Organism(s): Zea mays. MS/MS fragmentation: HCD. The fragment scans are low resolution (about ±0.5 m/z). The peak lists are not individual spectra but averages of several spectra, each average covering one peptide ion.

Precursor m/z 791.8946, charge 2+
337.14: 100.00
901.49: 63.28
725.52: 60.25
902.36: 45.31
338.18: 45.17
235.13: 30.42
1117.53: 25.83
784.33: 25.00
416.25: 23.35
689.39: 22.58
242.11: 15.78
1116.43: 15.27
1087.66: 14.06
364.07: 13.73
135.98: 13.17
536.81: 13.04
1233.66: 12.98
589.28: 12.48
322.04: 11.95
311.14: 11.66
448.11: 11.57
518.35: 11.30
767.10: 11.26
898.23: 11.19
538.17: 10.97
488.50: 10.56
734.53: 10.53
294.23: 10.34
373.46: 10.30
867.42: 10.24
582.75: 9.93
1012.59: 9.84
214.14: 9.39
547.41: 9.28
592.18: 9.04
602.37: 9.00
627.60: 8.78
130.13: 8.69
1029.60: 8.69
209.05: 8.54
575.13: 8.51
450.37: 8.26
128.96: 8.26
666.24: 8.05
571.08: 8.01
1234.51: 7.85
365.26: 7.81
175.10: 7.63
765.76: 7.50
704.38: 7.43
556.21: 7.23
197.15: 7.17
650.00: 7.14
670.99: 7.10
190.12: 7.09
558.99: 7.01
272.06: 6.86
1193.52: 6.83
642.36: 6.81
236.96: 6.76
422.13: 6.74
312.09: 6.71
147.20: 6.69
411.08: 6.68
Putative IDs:
1. QPQLSQPDTGDQIR - 90%
Modifications: none
Order not shown by the fragments: Q1-L4, P7-D8, T9-D11, Q12-I13
Marked peaks: y1 at 175.10 | b2-NH3 at 209.05 | b3-NH3 at 337.14 | y3 at 416.25 | b4-NH3 at 450.37 | y10^2 at 558.99 | y6 at 689.39 | y8 at 901.49 | y8+i at 902.36 | y9 at 1029.60 | y10 at 1116.43